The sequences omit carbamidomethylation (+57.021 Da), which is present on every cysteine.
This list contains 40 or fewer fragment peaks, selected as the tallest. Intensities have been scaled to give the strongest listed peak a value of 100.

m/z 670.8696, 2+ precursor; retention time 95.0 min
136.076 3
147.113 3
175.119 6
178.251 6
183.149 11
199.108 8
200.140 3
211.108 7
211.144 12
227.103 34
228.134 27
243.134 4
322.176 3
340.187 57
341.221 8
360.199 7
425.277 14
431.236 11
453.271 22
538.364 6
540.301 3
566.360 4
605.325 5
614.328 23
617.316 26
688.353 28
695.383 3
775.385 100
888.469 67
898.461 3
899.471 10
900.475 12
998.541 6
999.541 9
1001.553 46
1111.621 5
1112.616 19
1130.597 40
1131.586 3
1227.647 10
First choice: LPELLSAWAGGAR, probability 50%; alternatively LPELISAWAGGAR, probability 50%
These differ only by I and L, which have the same mass.
Peak annotations under the best match:
136.076 3 ?
147.113 3 ?
175.119 6 y1
178.251 6 ?
183.149 11 a2
199.108 8 PE-CO internal
200.140 3 ?
211.108 7 ?
211.144 12 b2
227.103 34 PE internal
228.134 27 ?
243.134 4 EL internal
322.176 3 b3-H2O
340.187 57 b3
341.221 8 ?
360.199 7 y4
425.277 14 a4
431.236 11 y5
453.271 22 b4
538.364 6 a5
540.301 3 PELLS internal
566.360 4 b5
605.325 5 y12-H2O^2
614.328 23 y12^2
617.316 26 y6
688.353 28 y7
695.383 3 ?
775.385 100 y8
888.469 67 y9
898.461 3 ?
899.471 10 ?
900.475 12 ?
998.541 6 ?
999.541 9 ?
1001.553 46 y10
1111.621 5 ?
1112.616 19 ?
1130.597 40 y11
1131.586 3 ?
1227.647 10 y12

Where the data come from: Species sampled: Moorella thermoacetica ATCC 39073. Proteins were cut into peptides with trypsin. Instrument = Orbitrap Fusion Lumos; fragmentation = HCD.